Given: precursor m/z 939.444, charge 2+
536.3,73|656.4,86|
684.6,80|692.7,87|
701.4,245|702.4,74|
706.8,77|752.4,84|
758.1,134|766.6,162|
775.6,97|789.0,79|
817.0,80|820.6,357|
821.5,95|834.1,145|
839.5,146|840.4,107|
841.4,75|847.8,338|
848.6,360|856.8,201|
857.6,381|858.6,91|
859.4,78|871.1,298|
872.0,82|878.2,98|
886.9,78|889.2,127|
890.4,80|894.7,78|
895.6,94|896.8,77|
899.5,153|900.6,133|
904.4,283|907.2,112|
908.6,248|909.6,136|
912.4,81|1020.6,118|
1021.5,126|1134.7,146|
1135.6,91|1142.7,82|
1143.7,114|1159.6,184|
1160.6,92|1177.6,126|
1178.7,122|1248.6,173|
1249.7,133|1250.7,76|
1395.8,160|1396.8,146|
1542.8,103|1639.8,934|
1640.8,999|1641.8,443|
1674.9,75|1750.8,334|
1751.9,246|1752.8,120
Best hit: HTPFFNNYRPQFYF
Conf.: very strong
Also possible: none in contention
Backbone bonds with an ion: 10 of 13
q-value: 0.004
Specificity: one end was not made by the enzyme
Labelled peaks:
1640.8 → y12 13C
1639.8 → y12
857.6 → y6
820.6 → y12(2+)
871.1 → y13(2+)
701.4 → y5
1159.6 → b9-H2O
1248.6 → y9
1395.8 → y10
839.5 → y6-H2O
1396.8 → y10 13C
1134.7 → y8
1249.7 → y9 13C
1021.5 → b8
1177.6 → b9
1020.6 → y7
1542.8 → y11
775.6 → b12(2+)
858.6 → y6 13C
1135.6 → y8 13C
702.4 → y5 13C

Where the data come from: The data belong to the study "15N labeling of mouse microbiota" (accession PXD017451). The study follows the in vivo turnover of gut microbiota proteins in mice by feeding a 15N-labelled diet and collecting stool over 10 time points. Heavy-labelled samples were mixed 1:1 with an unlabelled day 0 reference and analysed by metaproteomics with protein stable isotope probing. Proteins were digested with trypsin. The fragmentation method was CID, and the measurements were made on LTQ Orbitrap Elite. Expect fragment mass errors of up to 0.5 m/z.